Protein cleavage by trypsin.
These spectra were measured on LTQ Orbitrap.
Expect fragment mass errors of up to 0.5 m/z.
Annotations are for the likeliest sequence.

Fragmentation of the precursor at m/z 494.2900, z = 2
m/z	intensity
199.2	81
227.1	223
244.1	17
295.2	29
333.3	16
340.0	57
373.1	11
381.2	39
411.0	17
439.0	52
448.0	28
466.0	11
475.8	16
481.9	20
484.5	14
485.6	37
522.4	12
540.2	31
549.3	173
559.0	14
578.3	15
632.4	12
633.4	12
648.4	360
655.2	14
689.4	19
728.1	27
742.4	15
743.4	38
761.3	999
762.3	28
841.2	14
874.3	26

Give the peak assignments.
[(448.0, "y4+"), (549.3, "y5+"), (648.4, "y6+"), (761.3, "y7+"), (381.2, "y7++"), (874.3, "y8+"), (227.1, "b2+"), (340.0, "b3+"), (439.0, "b4+"), (540.2, "b5+"), (743.4, "y7-H2O+"), (199.2, "a2+"), (762.3, "y7+ isotope")]

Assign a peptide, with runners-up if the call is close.
1. LLIVTDGEK - 0.99

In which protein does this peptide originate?
Fructokinase-2 (FRK2, Q0J8G4), residues 238 to 246 (not unique: other genes encoding it, 1).

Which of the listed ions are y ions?
y4, y5, y6, y7 and y8.

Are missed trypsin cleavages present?
Count: 0.

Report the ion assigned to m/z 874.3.
m/z 874.3: y8+, the last 8 residues (LIVTDGEK), charge 1+.